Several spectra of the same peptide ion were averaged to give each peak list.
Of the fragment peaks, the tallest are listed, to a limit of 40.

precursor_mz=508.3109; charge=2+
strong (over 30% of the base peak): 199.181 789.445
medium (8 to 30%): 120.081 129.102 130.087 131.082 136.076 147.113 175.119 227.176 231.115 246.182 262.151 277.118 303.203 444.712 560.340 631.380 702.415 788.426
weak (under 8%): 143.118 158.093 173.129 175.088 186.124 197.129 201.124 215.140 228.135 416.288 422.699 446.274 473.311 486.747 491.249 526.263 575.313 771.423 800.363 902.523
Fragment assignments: y1 +K 147.113; y2 +V 246.182; y3 +G 303.203; y4 +L 416.288; y5 +G 473.311; y6 +S 560.340; y7 +A 631.380; y8 +A 702.415; y9 +S 789.445; y10 +I 902.523; b2 +LI 227.176; y1-H2O 129.102; y1-NH3 130.087; a2 199.181; internal IS-CO 173.129; internal IS 201.124; internal GLG 228.135
Leading candidate: LISAASGLGVK - near certain
Chemical formula: C45H82N12O14
Calculated monoisotopic mass: 1014.6073 Da
Protein's organism: Escherichia coli
Order taken from the database: none

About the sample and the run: The sample derives from Escherichia coli. Spectra were acquired by HCD fragmentation.